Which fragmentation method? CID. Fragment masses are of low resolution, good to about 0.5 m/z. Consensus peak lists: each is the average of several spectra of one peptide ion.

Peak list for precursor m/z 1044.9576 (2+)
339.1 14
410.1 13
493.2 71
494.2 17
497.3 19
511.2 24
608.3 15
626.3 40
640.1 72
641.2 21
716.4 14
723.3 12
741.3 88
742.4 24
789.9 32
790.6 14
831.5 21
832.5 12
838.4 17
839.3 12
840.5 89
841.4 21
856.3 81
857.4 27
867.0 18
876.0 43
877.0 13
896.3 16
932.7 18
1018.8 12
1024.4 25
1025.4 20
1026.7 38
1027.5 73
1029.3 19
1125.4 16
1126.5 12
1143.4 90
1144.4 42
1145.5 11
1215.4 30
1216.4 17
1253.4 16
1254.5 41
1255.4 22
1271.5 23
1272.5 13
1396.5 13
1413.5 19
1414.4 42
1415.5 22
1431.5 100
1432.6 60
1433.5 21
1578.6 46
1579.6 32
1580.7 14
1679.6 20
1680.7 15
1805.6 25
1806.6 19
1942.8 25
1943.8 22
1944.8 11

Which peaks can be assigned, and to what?
mz,ion
339.1,b(3)+
410.1,b(4)+
493.2,b(5)-H2O+
497.3,y(4)+
511.2,b(5)+
608.3,y(5)-H2O+
626.3,y(5)+
716.4,y(11)++
723.3,y(6)-H2O+
741.3,y(6)+
742.4,y(6)+ M+1
789.9,y(12)++
831.5,y(13)-H2O++
838.4,y(7)-H2O+
840.5,y(13)++
856.3,y(7)+
857.4,y(7)+ M+1
867.0,y(14)-H2O++
876.0,y(14)++
932.7,y(15)++
1024.4,y(8)-H2O+
1029.3,b(9)-H2O+
1125.4,y(9)-H2O+
1126.5,y(9)-H2O+ M+1
1143.4,y(9)+
1144.4,y(9)+ M+1
1215.4,b(10)-H2O+
1216.4,b(10)-H2O+ M+1
1253.4,y(10)-H2O+
1254.5,y(10)-NH3+
1255.4,y(10)-NH3+ M+1
1271.5,y(10)+
1272.5,y(10)+ M+1
1413.5,y(11)-H2O+
1431.5,y(11)+
1432.6,y(11)+ M+1
1578.6,y(12)+
1579.6,y(12)+ M+1
1679.6,y(13)+
1680.7,y(13)+ M+1
1805.6,b(15)+
1806.6,b(15)+ M+1
1942.8,b(16)+
1943.8,b(16)+ M+1

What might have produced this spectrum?
Q[Gln->pyro-Glu]NLATFC[Carbamidomethyl]QTWDDENVHK (confident)

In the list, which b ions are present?
b3, b4, b5, b15 and b16.

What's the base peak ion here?
m/z 1431.5 represents y(11)+, namely the last 11 residues (CQTWDDENVHK), charge 1+.

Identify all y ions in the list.
y4, y5, y6, y7, y9, y10, y11, y12, y13, y14 and y15.

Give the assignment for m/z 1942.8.
m/z 1942.8: b(16)+, the first 16 residues (QNLATFCQTWDDENVH), charge 1+.